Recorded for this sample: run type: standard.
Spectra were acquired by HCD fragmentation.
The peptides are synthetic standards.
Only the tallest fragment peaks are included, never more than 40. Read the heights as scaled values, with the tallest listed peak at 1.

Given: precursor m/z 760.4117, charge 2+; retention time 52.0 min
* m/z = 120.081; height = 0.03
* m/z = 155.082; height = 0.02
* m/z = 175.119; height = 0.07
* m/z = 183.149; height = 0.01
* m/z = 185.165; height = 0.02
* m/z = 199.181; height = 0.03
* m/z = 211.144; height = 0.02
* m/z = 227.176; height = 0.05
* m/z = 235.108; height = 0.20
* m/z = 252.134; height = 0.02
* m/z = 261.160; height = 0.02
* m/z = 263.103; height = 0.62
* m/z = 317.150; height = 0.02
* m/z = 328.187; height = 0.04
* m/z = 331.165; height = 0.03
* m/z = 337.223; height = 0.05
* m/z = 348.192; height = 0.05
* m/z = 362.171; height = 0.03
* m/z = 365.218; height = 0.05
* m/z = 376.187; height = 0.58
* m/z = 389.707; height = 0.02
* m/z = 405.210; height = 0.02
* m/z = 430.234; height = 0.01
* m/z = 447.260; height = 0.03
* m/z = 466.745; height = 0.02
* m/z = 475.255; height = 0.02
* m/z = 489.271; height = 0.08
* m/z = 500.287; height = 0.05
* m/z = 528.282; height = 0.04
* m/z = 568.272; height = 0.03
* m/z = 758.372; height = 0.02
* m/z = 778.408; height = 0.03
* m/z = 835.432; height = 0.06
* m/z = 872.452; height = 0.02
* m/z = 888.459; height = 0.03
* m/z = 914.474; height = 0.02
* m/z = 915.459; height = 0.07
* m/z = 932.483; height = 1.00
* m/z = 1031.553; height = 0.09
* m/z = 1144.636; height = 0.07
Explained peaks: 175.119 y1 +R, 405.210 y3 +TE, 568.272 y4 +Y, 778.408 y6 +PL, 389.707 y6^2, 835.432 y7 +G, 932.483 y8 +P, 466.745 y8^2, 1031.553 y9 +V, 1144.636 y10 +L, 263.103 b2 +DF, 376.187 b3 +I, 489.271 b4 +L, 914.474 y8-H2O, 915.459 y8-NH3, 235.108 a2, 348.192 a3, 155.082 int. PG, 183.149 int. PL-CO, 199.181 int. IL-CO, 211.144 int. PL, 227.176 int. IL, 252.134 int. PGP, 261.160 int. FI, 365.218 int. PGPL, 475.255 int. PLYT, 528.282 int. PGPLY, 120.081 immonium F
Assignment: DFILVPGPLYTER (99%)
PTMs: none
Molecular formula: C72H110N16O20
Calculated monoisotopic mass: 1518.8082 Da
Precursor error: +0.4 ppm
Explained intensity: 91%
Cleavages seen: 9 of 12
Measured neutral mass: 1518.809 Da